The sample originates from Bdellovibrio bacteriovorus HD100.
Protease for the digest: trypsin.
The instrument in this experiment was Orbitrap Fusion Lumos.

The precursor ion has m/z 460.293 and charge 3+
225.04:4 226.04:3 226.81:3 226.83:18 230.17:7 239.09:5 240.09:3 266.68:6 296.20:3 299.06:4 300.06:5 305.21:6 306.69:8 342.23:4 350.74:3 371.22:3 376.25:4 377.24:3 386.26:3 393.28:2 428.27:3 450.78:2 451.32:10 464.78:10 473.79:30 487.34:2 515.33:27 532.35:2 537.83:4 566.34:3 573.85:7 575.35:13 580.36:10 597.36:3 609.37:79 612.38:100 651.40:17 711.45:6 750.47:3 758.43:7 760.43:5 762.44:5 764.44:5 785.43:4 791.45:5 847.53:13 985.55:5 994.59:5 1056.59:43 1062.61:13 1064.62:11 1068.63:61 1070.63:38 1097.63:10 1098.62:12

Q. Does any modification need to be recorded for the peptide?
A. Yes, it is modified: a TMTpro tag on the N-terminus and a TMTpro tag on K7.

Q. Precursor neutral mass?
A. 1377.857 Da, from (m/z − 1.00728) × 3.

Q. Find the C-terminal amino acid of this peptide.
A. K (lysine).

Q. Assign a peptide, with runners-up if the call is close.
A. [+304.2071]-ARPVAEK[+304.2071], secure, 99%

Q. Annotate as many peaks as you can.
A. b2++ 266.68, cleaved tag 305.21, b3-NH3++ 306.69, b1+ 376.25, y1+ 451.32, b6++ 464.78, b2-NH3+ 515.33, b2+ 532.35, y2+ 580.36, b3-NH3+ 612.38, y3+ 651.40, b4-NH3+ 711.45, y4+ 750.47, y5+ 847.53

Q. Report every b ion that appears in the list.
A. b1, b2 and b6.

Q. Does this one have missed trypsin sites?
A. No missed cleavages.

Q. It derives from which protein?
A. Quinone oxidoreductase (qor, Q6MQZ6), residues 266 to 272.

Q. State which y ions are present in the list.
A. y1, y2, y3, y4 and y5.